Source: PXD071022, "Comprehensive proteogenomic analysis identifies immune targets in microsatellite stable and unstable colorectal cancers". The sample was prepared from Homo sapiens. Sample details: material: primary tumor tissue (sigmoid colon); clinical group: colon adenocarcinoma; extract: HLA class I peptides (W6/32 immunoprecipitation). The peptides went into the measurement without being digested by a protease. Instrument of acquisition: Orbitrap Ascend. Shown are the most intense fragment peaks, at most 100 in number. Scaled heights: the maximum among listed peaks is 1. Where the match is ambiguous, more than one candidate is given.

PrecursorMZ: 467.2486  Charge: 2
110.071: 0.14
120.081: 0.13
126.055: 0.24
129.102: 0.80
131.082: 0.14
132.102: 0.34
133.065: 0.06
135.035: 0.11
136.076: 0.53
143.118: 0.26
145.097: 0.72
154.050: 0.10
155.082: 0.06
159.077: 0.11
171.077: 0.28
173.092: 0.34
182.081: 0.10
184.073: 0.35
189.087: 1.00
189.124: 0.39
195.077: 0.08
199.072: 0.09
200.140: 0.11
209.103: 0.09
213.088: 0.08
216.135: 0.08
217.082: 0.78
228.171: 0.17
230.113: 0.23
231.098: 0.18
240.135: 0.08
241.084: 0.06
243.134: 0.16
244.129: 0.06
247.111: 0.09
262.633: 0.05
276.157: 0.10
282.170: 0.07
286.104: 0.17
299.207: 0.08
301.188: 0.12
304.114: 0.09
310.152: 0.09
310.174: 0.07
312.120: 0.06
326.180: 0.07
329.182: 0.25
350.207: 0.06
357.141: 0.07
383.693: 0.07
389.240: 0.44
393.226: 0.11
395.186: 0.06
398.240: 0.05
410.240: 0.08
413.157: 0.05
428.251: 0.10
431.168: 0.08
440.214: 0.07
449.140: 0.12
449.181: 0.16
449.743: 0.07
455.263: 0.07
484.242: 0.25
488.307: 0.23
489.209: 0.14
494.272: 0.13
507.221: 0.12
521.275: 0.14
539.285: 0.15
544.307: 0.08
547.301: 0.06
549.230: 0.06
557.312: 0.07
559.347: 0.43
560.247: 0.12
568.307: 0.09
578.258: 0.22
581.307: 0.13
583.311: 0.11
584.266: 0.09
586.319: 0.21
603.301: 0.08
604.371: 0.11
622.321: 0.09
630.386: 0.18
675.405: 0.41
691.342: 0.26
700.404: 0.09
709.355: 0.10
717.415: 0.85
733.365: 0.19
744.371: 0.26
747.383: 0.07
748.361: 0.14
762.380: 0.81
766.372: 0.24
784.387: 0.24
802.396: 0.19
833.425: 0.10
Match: SESAAVKEI
Match confidence: 0.99
PTMs: none | Calculated mass: 932.4815 Da | Precursor error: +1.3 ppm | Matched intensity: 32% | Protein's organism: Homo sapiens | Precursor neutral mass: 932.483 Da
Identified fragments: 132.102 [y1], 189.087 [a2], 199.072 [b2-18], 217.082 [b2], 230.113 [internal-SAA], 243.134 [y2-18], 286.104 [b3-18], 299.207 [internal-AVK], 304.114 [b3], 329.182 [internal-SAAV], 350.207 [y7-18(2+)], 357.141 [b4-18], 389.240 [y3], 488.307 [y4], 559.347 [y5], 630.386 [y6], 717.415 [y7], 784.387 [b8-18], 802.396 [b8]
Likely co-fragmented peptide: TAALAHTSY (2+, m/z 467.74): 173.092 [b2], 182.081 [y1], 244.129 [b3], 428.251 [b5], 507.221 [y4], 578.258 [y5], 691.342 [y6], 762.380 [y7]